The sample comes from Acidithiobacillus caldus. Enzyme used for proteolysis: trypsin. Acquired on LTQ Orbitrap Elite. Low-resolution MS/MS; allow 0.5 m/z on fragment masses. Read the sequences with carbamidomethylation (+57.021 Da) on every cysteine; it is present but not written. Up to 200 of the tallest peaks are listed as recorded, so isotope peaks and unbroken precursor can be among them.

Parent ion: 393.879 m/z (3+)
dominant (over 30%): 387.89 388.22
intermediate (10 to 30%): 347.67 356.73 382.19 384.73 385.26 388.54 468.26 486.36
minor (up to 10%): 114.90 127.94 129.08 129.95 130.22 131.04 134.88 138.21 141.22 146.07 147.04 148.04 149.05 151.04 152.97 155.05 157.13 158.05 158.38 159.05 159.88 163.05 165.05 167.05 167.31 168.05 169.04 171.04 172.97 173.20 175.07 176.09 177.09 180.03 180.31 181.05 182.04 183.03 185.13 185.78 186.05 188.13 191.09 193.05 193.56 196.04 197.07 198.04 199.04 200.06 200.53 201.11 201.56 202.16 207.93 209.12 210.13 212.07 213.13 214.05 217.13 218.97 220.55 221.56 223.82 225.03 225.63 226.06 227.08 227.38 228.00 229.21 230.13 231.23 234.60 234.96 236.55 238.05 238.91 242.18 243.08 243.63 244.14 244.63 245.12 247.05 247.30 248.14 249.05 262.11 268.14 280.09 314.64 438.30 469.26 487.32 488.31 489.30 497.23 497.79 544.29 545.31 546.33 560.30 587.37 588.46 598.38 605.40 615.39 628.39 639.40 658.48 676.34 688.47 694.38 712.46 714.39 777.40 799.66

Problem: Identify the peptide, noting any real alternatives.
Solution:
1) SRHSPETPLR: 0.99

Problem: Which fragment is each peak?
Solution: 175.07 [y1], 191.09 [b3^2], 234.60 [b4^2], 244.14 [b2], 347.67 [b6^2 or y6-18^2], 356.73 [y6^2], 385.26 [y3], 387.89 [prec-18^3], 468.26 [b4], 486.36 [y4], 487.32 [y4 isotope]

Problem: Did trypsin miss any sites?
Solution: Missed after R2; count 1.

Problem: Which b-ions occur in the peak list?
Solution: b2, b3 and b4.

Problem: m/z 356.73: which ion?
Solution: That's y6^2 at m/z 356.73, in other words the last 6 residues (PETPLR), charge 2+.